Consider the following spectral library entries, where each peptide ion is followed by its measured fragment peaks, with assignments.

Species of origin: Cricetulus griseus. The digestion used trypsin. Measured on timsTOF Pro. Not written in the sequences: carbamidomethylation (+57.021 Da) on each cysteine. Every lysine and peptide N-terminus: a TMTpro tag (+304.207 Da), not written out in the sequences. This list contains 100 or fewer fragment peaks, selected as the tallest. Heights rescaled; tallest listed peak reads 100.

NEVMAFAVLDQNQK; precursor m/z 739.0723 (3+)
	110.073; 12.7
	120.082; 72.6 <immonium F>
	136.057; 3.2
	141.083; 8.3
	143.119; 3.8
	155.098; 3.7
	159.087; 6.7
	183.133; 7.0
	185.163; 4.3
	186.113; 2.8
	191.119; 4.5
	203.110; 4.7
	205.111; 5.7
	213.087; 2.7
	213.156; 1.8
	220.122; 2.8
	226.091; 3.6
	230.170; 5.8
	251.250; 72.9
	255.252; 94.8
	257.258; 81.7
	261.270; 84.4
	263.278; 89.2
	265.284; 100.0
	305.214; 2.7 <intact tag>
	311.200; 4.1
	331.148; 2.6
	337.112; 4.2
	339.090; 2.9
	340.160; 2.2
	341.175; 2.5
	349.241; 3.2
	373.136; 4.8
	388.288; 6.5
	395.198; 4.6
	401.236; 1.8
	420.241; 2.9
	437.229; 3.5
	451.320; 14.5 <y(1)>
	461.306; 3.7
	465.354; 2.0
	501.239; 2.4
	504.335; 3.3
	533.327; 4.8
	548.299; 17.7 <b(2)>
	562.352; 5.2 <y(2)-NH3>
	579.377; 18.7 <y(2)>
	584.310; 1.9
	604.368; 3.2
	619.375; 5.2 <a(3)>
	629.357; 2.5 <b(3)-H2O>
	646.366; 2.2
	647.368; 50.3 <b(3)>
	651.417; 6.2
	659.363; 1.7
	662.368; 9.0
	676.391; 4.4 <y(3)-NH3>
	679.417; 2.1
	688.429; 2.9
	693.419; 18.2 <y(3)>
	696.425; 2.1
	717.418; 2.0
	719.386; 8.9
	733.405; 2.2
	746.413; 4.3
	750.478; 1.9
	778.406; 43.0 <b(4)>
	791.457; 5.3
	804.446; 4.3 <y(4)-NH3>
	821.463; 23.9
	832.424; 1.9 <b(5)-NH3>
	848.433; 6.3
	849.444; 75.6 <b(5)>
	874.442; 2.2
	884.448; 3.7
	888.512; 30.5
	919.479; 6.5 <y(5)-NH3>
	934.470; 2.0
	936.504; 16.8 <y(5)>
	944.472; 2.6
	947.463; 2.4
	961.465; 1.7
	962.474; 20.5
	968.526; 2.3
	996.518; 27.1 <b(6)>
	1015.552; 2.2
	1032.554; 2.9 <y(6)-NH3>
	1049.589; 4.4 <y(6)>
	1067.553; 16.9 <b(7)>
	1075.556; 4.8
	1149.662; 2.3
	1166.620; 2.3 <b(8)>
	1204.602; 3.2
	1213.935; 3.5
	1241.748; 1.8
	1320.733; 7.2
	1393.837; 4.3
	1495.820; 7.4
	1538.910; 4.6
	1638.906; 8.5
Estimated confidence: almost certain, 99%

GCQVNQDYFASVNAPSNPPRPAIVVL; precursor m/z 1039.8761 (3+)
	115.060; 1.4
	120.081; 13.0 <immonium F>
	136.077; 17.0 <immonium Y>
	158.093; 1.6
	167.092; 1.7
	169.103; 2.8
	171.121; 3.0
	183.117; 3.4
	186.095; 3.3
	191.116; 2.0
	194.138; 1.1
	201.138; 1.2
	214.122; 1.4
	227.112; 1.2
	231.053; 1.5
	253.243; 17.6
	255.251; 18.7
	257.256; 23.7
	261.268; 17.2
	263.273; 18.5
	267.290; 16.2
	275.104; 1.4
	281.171; 5.1
	313.173; 2.0
	317.183; 4.3
	345.265; 1.1
	349.211; 1.3
	358.132; 1.0
	361.196; 1.3
	369.300; 1.8
	372.192; 1.2
	423.248; 1.1
	451.196; 2.6
	461.332; 1.3
	515.295; 2.2
	522.262; 1.1 <b(2)>
	564.820; 1.5
	630.878; 1.7
	650.323; 6.2 <b(3)>
	651.338; 1.7
	665.891; 1.6 <y(13)++>
	700.320; 1.4
	708.831; 3.5
	721.393; 1.0 <a(4)>
	725.405; 1.4
	740.350; 1.3
	744.350; 2.8
	749.388; 14.1 <b(4)>
	779.359; 1.5
	835.417; 1.9
	841.438; 1.2
	863.438; 5.7 <b(5)>
	864.565; 1.2 <y(8)>
	879.457; 2.0
	929.439; 1.1
	961.618; 15.4 <y(9)>
	991.498; 6.5 <b(6)>
	1008.520; 2.3
	1029.581; 2.5
	1072.474; 1.2
	1075.659; 1.6 <y(10)>
	1089.502; 4.8 <b(7)-NH3>
	1106.528; 17.8 <b(7)>
	1128.663; 1.3
	1163.589; 1.0
	1165.618; 1.3
	1224.580; 1.3
	1234.652; 2.3 <y(23)++>
	1241.692; 3.6
	1254.612; 2.2
	1259.749; 9.9 <y(12)>
	1269.591; 16.9 <b(8)>
	1289.608; 1.6
	1331.786; 1.0
	1363.701; 1.7
	1388.683; 1.4
	1394.681; 1.7 <b(23)++>
	1417.662; 2.8
	1444.819; 2.0 <y(14)>
	1539.696; 2.7
	1575.747; 1.4
	1589.824; 1.1
	1656.785; 3.1 <b(12)-NH3>
	1753.828; 1.1
	1769.806; 2.0 <b(13)-H2O>
	1840.850; 3.2 <b(14)-H2O>
	1858.875; 28.6 <b(14)>
	1970.060; 3.9
	2017.020; 2.1
	2038.127; 1.1
	2063.143; 1.4
	2079.075; 21.6
	2082.148; 100.0
Estimated confidence: almost certain, 99%